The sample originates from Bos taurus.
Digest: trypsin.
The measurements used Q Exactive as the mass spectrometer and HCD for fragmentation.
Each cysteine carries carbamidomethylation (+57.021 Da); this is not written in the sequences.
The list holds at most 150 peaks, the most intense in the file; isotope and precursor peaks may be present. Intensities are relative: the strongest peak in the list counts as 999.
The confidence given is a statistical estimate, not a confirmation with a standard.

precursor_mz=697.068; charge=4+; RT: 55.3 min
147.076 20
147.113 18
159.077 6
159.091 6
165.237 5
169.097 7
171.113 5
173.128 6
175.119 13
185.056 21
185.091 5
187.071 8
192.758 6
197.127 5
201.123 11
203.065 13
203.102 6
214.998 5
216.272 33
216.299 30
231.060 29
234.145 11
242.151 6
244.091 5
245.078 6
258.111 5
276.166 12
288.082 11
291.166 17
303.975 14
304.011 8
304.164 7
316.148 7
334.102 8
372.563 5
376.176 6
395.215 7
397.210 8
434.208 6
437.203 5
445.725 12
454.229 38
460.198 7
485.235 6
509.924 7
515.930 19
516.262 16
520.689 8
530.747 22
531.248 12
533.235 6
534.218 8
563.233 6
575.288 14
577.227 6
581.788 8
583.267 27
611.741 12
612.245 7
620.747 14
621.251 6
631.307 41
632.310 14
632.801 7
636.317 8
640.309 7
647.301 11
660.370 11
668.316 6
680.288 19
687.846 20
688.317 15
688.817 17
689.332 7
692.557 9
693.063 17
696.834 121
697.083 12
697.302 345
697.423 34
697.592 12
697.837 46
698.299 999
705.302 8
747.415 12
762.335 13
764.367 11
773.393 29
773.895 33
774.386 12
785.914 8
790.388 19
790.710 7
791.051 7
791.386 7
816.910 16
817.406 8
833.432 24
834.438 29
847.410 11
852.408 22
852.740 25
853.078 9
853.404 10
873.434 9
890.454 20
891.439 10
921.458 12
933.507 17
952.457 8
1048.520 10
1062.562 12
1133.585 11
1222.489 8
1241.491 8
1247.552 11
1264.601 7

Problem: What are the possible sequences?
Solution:
  DDGEFSHHDLSPALDTGTTEEDRLK (confidence 0.99)

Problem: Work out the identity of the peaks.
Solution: 147.113 = y1, 660.370 = y5, 395.215 = y6(2+), 890.454 = y7, 445.725 = y7(2+), 1048.520 = y9, 575.288 = y10(2+), 1264.601 = y11, 632.801 = y11(2+), 773.393 = y14(2+), 515.930 = y14(3+), 816.910 = y15(2+), 873.434 = y16(2+), 790.388 = y21(3+), 852.408 = y23(3+), 668.316 = y24(4+), 231.060 = b2, 288.082 = b3, 520.689 = b9(2+), 577.227 = b10(2+), 620.747 = b11(2+), 1247.552 = y11-NH3, 1222.489 = b11-H2O, 611.741 = b11-H2O(2+), 203.065 = a2, 692.557 = prec-H2O(4+), 316.148 = DLS internal, 397.210 = PALD internal, 516.262 = y14(3+) 13C, 612.245 = b11-H2O(2+) 13C, 621.251 = b11(2+) 13C, 773.895 = y14(2+) 13C, 817.406 = y15(2+) 13C, 852.740 = y23(3+) 13C, 853.078 = y23(3+) 13C2